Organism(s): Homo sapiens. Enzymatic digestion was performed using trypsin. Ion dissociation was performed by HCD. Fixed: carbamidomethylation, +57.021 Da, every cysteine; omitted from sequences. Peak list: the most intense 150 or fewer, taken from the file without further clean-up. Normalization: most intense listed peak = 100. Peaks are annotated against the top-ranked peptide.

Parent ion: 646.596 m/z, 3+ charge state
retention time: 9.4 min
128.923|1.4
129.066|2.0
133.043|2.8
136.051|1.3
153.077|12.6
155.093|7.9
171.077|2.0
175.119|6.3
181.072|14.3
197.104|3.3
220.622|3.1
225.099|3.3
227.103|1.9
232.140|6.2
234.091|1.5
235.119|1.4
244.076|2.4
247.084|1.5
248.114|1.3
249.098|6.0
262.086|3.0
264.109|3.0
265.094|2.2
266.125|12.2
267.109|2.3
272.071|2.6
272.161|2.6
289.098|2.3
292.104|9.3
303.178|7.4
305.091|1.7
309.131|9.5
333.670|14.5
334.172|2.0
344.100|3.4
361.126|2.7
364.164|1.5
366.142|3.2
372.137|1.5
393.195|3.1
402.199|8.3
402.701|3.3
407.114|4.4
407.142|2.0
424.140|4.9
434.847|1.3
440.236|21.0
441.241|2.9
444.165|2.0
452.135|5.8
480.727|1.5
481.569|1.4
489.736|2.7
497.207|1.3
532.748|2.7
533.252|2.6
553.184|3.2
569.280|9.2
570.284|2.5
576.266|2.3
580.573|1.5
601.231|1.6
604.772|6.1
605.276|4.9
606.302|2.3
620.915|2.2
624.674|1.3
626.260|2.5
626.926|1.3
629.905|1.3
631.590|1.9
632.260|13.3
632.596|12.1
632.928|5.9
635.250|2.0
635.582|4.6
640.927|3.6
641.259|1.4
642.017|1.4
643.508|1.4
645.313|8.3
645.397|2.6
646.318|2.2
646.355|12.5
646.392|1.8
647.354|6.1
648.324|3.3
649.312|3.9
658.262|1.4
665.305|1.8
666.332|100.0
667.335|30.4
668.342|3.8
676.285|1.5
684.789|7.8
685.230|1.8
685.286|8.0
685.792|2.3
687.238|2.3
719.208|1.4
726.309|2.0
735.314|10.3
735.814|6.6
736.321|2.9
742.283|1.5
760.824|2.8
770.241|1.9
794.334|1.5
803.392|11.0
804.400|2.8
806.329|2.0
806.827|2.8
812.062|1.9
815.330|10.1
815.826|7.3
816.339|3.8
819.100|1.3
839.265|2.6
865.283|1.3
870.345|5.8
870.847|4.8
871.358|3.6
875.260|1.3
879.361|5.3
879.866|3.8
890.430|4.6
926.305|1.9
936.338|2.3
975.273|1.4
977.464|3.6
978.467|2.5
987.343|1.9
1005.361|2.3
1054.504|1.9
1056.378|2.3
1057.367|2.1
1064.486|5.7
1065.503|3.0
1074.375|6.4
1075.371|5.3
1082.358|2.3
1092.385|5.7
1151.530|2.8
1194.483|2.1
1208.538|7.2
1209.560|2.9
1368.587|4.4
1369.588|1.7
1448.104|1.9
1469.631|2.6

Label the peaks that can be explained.
175.119 y1
232.140 y2
303.178 y3
440.236 y4
220.622 y4^2
569.280 y5
666.332 y6
333.670 y6^2
803.392 y7
402.199 y7^2
890.430 y8
977.464 y9
1064.486 y10
532.748 y10^2
1151.530 y11
576.266 y11^2
1208.538 y12
604.772 y12^2
684.789 y13^2
1469.631 y14
735.314 y14^2
815.330 y15^2
879.361 y16^2
181.072 b1
309.131 b2
648.324 y6-H2O
649.312 y6-NH3
393.195 y7-H2O^2
726.309 y14-H2O^2
806.329 y15-H2O^2
292.104 b2-NH3
452.135 b3-NH3
553.184 b4-NH3
770.241 b6-NH3
153.077 a1
640.927 p-NH3^3
129.066 internal AG
197.104 internal SH-CO
225.099 internal SH
227.103 internal PE
234.091 internal CT-CO
235.119 internal HP
244.076 internal CT-H2O
249.098 internal EH-H2O
262.086 internal CT
266.125 internal HAG
267.109 internal EH
289.098 internal QC
305.091 internal CGS
364.164 internal HPE
133.043 immonium C(cam)
334.172 y6^2 13C
402.701 y7^2 13C
441.241 y4 13C
533.252 y10^2 13C
570.284 y5 13C
605.276 y12^2 13C
641.259 p-NH3^3 13C
667.335 y6 13C
668.342 y6 13C2
685.286 y13^2 13C
685.792 y13^2 13C2
735.814 y14^2 13C
736.321 y14^2 13C2
804.400 y7 13C
806.827 y15-H2O^2 13C
815.826 y15^2 13C
879.866 y16^2 13C
978.467 y9 13C

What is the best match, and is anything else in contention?
(carb)-HQCTCGSSSSHPEHAGR
Reliability: very high

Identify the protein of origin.
Histone deacetylase 4 (HDAC4, P56524), residues 665 to 681.

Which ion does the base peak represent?
What appears at m/z 666.332 is y6, namely the last 6 residues (PEHAGR), charge 1+.

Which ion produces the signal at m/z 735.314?
That peak, m/z 735.314, is y14^2: the last 14 residues (TCGSSSSHPEHAGR), charge 2+.